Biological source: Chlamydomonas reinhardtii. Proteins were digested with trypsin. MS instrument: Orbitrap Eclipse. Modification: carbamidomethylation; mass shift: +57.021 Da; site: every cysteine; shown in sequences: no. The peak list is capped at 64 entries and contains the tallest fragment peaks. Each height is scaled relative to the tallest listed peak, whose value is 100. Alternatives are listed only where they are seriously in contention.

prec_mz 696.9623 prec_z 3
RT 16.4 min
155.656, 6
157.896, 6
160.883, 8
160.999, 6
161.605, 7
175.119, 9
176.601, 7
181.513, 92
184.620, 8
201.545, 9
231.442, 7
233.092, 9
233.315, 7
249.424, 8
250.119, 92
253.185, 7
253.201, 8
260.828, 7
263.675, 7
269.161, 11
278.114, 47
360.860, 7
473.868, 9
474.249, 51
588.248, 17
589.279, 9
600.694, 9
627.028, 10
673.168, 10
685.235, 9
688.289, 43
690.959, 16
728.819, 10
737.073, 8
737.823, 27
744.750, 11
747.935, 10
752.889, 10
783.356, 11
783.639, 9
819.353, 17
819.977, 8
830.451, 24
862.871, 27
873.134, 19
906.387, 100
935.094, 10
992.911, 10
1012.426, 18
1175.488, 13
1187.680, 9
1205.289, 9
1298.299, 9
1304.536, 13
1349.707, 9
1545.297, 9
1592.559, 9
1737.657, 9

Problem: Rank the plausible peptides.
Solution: NYSSYVAEYGGDGHDPMAR - 0.99

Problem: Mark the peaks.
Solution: 175.12 (y1), 250.12 (a2), 278.11 (b2), 474.25 (y4), 588.25 (y11²⁺), 589.28 (y5), 688.29 (y13²⁺), 690.96 (precursor-H2O³⁺), 728.82 (y14-H2O²⁺), 737.82 (y14²⁺), 783.36 (y7), 819.35 (y15²⁺), 862.87 (y16²⁺), 906.39 (y17²⁺), 1012.43 (y10), 1175.49 (y11), 1304.54 (y12)

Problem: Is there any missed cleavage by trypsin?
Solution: Missed cleavages: none.

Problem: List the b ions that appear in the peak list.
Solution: b2.

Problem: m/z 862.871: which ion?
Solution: The peak at m/z 862.871 belongs to y16²⁺, i.e. the last 16 residues (SYVAEYGGDGHDPMAR), charge 2+.